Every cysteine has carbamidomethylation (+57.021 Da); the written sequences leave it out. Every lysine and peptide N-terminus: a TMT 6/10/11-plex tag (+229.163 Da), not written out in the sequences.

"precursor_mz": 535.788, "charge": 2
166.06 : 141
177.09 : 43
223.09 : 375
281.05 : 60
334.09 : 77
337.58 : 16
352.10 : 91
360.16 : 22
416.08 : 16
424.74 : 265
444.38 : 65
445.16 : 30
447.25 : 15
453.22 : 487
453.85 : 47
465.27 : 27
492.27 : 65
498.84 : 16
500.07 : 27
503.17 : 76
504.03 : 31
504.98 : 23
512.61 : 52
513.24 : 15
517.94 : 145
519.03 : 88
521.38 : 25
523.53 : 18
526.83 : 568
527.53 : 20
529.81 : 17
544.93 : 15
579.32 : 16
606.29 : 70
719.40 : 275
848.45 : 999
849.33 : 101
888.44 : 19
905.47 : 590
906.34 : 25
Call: YVNLEGF (firm, 99%)
Elemental formula: C48[13C]4H76N9[15N]O14; Matched intensity: 68%; Bonds covered: 5 of 6; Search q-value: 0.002; Specificity: one end was not made by the enzyme; Order not fixed by the main ion series: Y1-V2
Fragment ions:
| m/z | ion |
|---|---|
| 848.45 | b5 |
| 905.47 | b6 |
| 526.83 | precursor-18^2+ |
| 223.09 | y2 |
| 719.40 | b4 |
| 166.06 | y1 |
| 849.33 | b5 isotope |
| 352.10 | y3 |
| 334.09 | y3-18 |
| 606.29 | b3 |
| 492.27 | b2 |
| 465.27 | y4 |
| 906.34 | b6 isotope |
| 888.44 | b6-17 |

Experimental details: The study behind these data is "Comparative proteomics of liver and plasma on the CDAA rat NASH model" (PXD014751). The sample is from Rattus norvegicus. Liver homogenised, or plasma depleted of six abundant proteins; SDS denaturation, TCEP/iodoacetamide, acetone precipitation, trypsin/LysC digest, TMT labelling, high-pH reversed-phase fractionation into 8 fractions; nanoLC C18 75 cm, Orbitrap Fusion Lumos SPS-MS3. Recorded for this sample: strain: Han Wistar (RjHan:WI); time: 12 weeks on diet; diet: CDAA and CSAA animals mixed in one TMT plex. The digestion used trypsin. The measurements used Orbitrap Fusion Lumos as the mass spectrometer and CID for fragmentation. Low-resolution MS/MS; allow 0.5 m/z on fragment masses.